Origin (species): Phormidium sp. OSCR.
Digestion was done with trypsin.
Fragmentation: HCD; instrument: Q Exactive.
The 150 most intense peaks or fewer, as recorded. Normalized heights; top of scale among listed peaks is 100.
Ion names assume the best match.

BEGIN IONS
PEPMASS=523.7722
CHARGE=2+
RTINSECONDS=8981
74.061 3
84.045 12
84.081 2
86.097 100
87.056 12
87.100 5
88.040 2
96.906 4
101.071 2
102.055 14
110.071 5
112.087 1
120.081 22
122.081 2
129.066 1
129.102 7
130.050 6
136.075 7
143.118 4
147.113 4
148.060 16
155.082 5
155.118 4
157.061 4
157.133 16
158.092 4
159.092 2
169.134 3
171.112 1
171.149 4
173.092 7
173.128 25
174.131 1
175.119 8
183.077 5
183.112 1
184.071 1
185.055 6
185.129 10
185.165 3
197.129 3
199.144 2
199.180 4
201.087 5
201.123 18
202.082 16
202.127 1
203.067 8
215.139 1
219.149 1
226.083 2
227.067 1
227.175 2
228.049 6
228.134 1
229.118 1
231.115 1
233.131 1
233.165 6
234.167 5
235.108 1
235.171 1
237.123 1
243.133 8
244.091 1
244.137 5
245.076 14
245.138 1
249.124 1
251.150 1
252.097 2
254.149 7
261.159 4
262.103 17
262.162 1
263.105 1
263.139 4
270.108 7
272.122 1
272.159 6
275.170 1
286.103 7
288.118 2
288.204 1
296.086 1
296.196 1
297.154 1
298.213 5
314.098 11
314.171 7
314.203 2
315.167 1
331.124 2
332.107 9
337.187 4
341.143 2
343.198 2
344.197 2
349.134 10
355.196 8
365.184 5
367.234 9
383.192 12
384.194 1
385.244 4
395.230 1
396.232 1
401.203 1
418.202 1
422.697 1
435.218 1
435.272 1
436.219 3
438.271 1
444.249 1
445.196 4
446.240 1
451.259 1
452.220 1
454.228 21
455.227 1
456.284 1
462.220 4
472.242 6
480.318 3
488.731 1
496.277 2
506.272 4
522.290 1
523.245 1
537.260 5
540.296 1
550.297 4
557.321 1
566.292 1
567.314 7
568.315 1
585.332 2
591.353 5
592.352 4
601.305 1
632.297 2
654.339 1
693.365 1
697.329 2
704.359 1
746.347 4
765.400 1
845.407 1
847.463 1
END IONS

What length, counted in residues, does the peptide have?
Its length is 10 residues.

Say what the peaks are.
148.06: y1 +E | 262.10: y2 +N | 349.13: y3 +S | 462.22: y4 +L | 201.09: b2 +EA | 288.12: b3 +S | 401.20: b4 +I | 472.24: b5 +A | 130.05: y1-H2O | 244.09: y2-H2O | 245.08: y2-NH3 | 331.12: y3-H2O | 332.11: y3-NH3 | 445.20: y4-NH3 | 183.08: b2-H2O | 270.11: b3-H2O | 383.19: b4-H2O | 454.23: b5-H2O | 567.31: b6-H2O | 102.06: a1 | 173.09: a2 | 157.13: int(IA-CO) | 173.13: int(SI-CO) | 183.11: int(SI-H2O) | 184.07: int(SN-H2O) | 185.13: int(IA) | 199.18: int(LL-CO) | 201.12: int(SI) | 202.08: int(SN) | 227.18: int(LL) | 254.15: int(ASI-H2O) | 272.16: int(ASI) | 297.15: int(LSN-H2O) | 298.21: int(IAL) | 315.17: int(LSN) | 343.20: int(ASIA) | 385.24: int(SIAL) | 84.05: immonium E-H2O | 86.10: immonium L/I | 87.06: immonium N | 87.10: immonium L/I 13C | 174.13: int(SI-CO) 13C | 202.13: int(SI) 13C | 263.11: y2 13C | 384.19: b4-H2O 13C | 455.23: b5-H2O 13C | 568.32: b6-H2O 13C

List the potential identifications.
EASIALLSNE (99%)